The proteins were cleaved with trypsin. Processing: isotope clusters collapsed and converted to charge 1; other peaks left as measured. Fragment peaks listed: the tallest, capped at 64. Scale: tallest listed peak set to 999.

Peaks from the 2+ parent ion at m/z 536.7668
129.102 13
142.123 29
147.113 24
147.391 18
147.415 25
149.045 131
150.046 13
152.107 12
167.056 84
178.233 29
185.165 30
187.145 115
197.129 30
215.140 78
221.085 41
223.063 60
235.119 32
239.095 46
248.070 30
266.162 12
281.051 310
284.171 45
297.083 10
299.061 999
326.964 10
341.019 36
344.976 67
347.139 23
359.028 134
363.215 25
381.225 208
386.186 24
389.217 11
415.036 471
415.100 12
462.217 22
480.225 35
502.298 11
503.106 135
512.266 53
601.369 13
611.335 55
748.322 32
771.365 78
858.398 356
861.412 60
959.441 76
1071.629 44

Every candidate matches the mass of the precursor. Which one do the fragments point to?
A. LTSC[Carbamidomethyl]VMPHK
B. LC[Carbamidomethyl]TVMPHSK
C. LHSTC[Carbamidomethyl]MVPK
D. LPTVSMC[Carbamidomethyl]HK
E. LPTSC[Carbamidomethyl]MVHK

LTSC[Carbamidomethyl]VMPHK (A). Tally of matched b and y ions: 11 for A, 3 for B, 3 for C, 4 for D and 4 for E.

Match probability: 99%
What each peak is:
y1-H2O 129.102
y1 147.113
a2 187.145
b2-H2O 197.129
b2 215.140
y2-H2O 266.162
y2 284.171
internal SC[Carbamidomethyl]V 347.139
y3-H2O 363.215
y3 381.225
y6++ 386.186
y8++ 480.225
y4 512.266
y5 611.335
y6 771.365
y7 858.398
y8 959.441